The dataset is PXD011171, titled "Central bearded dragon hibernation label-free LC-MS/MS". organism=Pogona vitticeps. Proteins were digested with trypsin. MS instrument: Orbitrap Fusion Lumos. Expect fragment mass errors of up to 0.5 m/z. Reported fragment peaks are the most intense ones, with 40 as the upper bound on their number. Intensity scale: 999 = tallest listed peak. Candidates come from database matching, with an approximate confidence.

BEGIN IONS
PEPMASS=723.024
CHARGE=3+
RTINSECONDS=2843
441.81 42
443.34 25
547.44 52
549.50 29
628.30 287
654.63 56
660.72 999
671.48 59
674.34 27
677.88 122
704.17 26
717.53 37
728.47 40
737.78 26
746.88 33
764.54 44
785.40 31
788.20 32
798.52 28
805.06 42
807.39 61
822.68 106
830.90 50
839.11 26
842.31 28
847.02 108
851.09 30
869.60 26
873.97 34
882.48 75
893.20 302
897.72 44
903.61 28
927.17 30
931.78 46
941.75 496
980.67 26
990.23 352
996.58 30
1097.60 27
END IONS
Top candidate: GMPPPLRGGPGGPGGPGGPGGPMGR
ID confidence: high, 90%
Molecular formula: C92H147N31O26S2 | Theoretical neutral mass: 2166.0575 Da | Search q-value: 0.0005 | From protein: RNA-binding protein EWS isoform X1 (EWSR1, A0A6J0U757) | Protein's organism: Pogona vitticeps | Precursor neutral mass: 2166.050 Da | Residues whose order the peaks leave open: G1-M2, P5-G12, P19-R25
Peaks accounted for: 660.72 y23^3+ | 941.75 y22^2+ | 990.23 y23^2+ | 893.20 y21^2+ | 628.30 y22^3+ | 882.48 y10 | 671.48 y7 | 547.44 y13^2+ | 728.47 y8 | 785.40 y9 | 996.58 y12